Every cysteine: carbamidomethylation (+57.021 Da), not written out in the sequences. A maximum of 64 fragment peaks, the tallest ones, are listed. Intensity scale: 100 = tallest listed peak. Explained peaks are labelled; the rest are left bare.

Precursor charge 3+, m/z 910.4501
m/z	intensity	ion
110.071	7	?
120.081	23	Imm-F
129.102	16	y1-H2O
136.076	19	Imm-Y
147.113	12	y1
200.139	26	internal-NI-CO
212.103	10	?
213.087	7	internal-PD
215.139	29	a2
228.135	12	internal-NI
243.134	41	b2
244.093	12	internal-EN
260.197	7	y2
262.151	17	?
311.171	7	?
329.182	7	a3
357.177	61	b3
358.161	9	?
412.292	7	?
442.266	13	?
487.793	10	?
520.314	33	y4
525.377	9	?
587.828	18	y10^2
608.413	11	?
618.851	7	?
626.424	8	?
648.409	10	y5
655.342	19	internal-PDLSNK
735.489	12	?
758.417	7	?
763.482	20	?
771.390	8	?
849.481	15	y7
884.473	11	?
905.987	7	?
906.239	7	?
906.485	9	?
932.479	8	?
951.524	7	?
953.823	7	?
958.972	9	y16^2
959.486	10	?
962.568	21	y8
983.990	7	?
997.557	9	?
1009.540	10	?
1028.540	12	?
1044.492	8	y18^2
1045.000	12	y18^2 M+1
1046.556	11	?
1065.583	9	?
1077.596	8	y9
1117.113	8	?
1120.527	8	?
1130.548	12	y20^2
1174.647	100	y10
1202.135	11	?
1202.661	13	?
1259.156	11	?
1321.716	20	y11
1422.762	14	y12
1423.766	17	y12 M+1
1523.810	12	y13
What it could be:
1. LENITAGNN(deam)DYTTFPDLSNKPYLK: leaning, 80%
2. LENITAGN(deam)NDYTTFPDLSNKPYLK: doubtful, 15%
Observed mass: 2728.328 Da

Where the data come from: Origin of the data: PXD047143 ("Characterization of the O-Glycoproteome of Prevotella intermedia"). Species: Prevotella intermedia ATCC 25611 = DSM 20706. The sample: strain: ATCC 25611. Proteins were subjected to digestion with trypsin. Source instrument: Orbitrap Fusion Lumos.